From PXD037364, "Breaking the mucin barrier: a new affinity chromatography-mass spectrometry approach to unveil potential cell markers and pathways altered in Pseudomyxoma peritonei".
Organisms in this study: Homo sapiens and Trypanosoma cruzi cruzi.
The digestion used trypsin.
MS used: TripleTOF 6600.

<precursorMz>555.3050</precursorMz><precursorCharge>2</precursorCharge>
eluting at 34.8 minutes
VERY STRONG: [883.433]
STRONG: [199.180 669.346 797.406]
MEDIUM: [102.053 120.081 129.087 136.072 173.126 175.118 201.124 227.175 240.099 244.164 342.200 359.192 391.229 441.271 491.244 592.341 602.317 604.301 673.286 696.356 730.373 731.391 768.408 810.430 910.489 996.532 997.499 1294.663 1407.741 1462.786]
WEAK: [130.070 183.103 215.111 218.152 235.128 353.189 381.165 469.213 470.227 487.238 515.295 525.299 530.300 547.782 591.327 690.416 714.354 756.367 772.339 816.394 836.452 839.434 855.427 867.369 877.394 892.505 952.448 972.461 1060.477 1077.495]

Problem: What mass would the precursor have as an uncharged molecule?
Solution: Take the m/z, subtract 1.00728, multiply what remains by 2, and you get 1108.595 Da.

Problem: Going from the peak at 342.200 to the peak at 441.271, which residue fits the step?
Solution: Between the peaks lies a gap of 99.071, matching valine (V), for which the residue mass is 99.068.

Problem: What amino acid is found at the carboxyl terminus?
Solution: Arginine (R)

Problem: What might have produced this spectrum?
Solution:
1. LIDVISMYR (0.99)

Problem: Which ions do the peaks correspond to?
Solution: internal-IS-CO 173.126, y1+ 175.118, a2+ 199.180, internal-IS 201.124, b2+ 227.175, b3+ 342.200, b4+ 441.271, y5+ 669.346, y6+ 768.408, y7+ 883.433, y8+ 996.532

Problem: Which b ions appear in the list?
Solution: b2, b3 and b4.

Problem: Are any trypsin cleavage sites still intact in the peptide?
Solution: None present.